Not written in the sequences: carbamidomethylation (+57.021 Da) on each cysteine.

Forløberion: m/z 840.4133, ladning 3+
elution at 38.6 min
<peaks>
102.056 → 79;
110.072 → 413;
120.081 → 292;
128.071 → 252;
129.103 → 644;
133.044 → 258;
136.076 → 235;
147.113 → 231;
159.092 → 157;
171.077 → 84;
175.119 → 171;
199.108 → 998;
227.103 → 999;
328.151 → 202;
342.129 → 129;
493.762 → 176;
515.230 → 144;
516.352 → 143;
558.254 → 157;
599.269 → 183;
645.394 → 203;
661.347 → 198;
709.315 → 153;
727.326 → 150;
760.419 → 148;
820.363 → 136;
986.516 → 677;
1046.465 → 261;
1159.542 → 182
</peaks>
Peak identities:
| m/z | ion |
|---|---|
| 147.113 | y1+ |
| 516.352 | y4+ |
| 645.394 | y5+ |
| 760.419 | y6+ |
| 986.516 | y8+ |
| 493.762 | y8++ |
| 227.103 | b2+ |
| 328.151 | b3+ |
| 1046.465 | b9+ |
| 1159.542 | b10+ |
| 129.103 | y1-H2O+ |
| 558.254 | b5-H2O+ |
| 199.108 | a2+ |
| 342.129 | int PED |
| 599.269 | int PEDEK |
| 727.326 | int PEDEKQ |
| 102.056 | Imm-E |
| 110.072 | Imm-H |
| 120.081 | Imm-F |
| 133.044 | Imm-C(cam) |
Candidate: (+26)-AETFTFHADICTLPEDEKQIK
P(correct): 35%

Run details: Derived from Equus caballus. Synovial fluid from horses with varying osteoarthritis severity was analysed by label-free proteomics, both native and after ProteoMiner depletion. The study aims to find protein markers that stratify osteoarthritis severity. Sample details: material: synovial fluid; extract: native (no depletion). Proteins were digested with trypsin. Acquisition was done on Q Exactive.